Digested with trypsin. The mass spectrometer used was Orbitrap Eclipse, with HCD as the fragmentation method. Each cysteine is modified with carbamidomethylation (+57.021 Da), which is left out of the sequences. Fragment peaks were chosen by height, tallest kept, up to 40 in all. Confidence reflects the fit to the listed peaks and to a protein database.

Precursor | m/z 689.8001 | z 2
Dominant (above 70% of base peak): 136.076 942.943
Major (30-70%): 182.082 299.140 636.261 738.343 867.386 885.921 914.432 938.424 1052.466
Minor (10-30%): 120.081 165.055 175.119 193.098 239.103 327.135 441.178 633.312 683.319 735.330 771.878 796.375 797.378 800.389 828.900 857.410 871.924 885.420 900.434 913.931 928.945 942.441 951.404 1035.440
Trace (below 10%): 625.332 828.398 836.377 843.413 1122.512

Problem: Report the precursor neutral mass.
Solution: It comes to 1377.586 Da, via (m/z − 1.00728) × 2.

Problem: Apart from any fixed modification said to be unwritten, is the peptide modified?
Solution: No, none to report.

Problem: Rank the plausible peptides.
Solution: YYNAEGYEVDR
Match probability: 99%
Close rivals: none close

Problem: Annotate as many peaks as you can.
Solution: 136.076 (imm(Y)), 175.119 (y1), 299.140 (a2), 327.135 (b2), 441.178 (b3), 738.343 (y6), 867.386 (y7), 938.424 (y8), 1035.440 (y9-17), 1052.466 (y9)

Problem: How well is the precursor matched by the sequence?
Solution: A theoretical m/z of 689.7991 puts the error at +1.4 ppm.